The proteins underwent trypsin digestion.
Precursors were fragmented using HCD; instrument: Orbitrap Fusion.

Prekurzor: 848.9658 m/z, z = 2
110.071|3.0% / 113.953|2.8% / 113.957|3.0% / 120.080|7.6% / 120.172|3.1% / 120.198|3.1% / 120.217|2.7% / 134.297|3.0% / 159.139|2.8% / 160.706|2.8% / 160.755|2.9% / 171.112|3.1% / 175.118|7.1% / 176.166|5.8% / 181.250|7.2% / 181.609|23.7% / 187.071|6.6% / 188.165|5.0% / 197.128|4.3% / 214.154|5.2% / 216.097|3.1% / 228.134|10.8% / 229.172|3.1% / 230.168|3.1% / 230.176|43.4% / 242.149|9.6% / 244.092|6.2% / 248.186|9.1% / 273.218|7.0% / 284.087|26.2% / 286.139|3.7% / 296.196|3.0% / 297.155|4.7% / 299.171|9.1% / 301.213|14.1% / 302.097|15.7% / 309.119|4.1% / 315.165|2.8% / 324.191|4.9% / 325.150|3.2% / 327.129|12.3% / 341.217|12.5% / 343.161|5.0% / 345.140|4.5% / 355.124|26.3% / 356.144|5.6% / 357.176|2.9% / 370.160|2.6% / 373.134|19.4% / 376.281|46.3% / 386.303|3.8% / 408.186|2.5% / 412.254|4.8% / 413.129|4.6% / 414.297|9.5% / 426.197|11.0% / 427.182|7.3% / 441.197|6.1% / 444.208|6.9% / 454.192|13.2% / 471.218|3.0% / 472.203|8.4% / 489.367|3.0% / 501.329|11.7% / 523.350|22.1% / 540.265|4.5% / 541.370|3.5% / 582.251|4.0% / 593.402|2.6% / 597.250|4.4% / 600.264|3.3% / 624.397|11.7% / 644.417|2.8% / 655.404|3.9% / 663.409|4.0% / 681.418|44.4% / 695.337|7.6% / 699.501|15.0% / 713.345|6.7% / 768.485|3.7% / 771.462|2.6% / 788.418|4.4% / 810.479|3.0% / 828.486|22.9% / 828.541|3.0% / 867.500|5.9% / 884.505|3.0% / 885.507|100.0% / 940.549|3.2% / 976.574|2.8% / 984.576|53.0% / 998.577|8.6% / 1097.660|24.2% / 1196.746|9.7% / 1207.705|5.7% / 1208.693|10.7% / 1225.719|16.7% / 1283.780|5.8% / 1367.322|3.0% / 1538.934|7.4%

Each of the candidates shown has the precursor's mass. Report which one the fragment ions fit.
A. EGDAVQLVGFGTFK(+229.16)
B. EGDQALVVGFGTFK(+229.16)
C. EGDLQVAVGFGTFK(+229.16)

Which one? A, EGDAVQLVGFGTFK(+229.16). Ion matches (b and y): 15 for A, 11 for B and 10 for C.

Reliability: 0.99
Fragment ions: {"885.507": "y6", "984.576": "y7", "376.281": "y1", "681.418": "y4", "355.124": "b4-H2O", "284.087": "b3-H2O", "1097.660": "y8", "828.486": "y5", "523.350": "y2", "373.134": "b4", "1225.719": "y9", "302.097": "b3", "454.192": "b5-H2O", "341.217": "internal-VQL", "624.397": "y3", "228.134": "internal-VQ", "1208.693": "y9-NH3", "242.149": "internal-QL", "299.171": "internal-AVQ", "472.203": "b5", "120.080": "imm. F", "695.337": "b7-H2O", "444.208": "a5", "713.345": "b7", "187.071": "b2", "244.092": "internal-GDA", "867.500": "y6-H2O", "1207.705": "y9-H2O", "214.154": "internal-QL-CO", "343.161": "internal-GDAV", "412.254": "internal-AVQL", "345.140": "a4", "663.409": "y4-H2O", "582.251": "b6-H2O", "286.139": "internal-DAV", "600.264": "b6", "171.112": "internal-AV", "810.479": "y5-H2O"}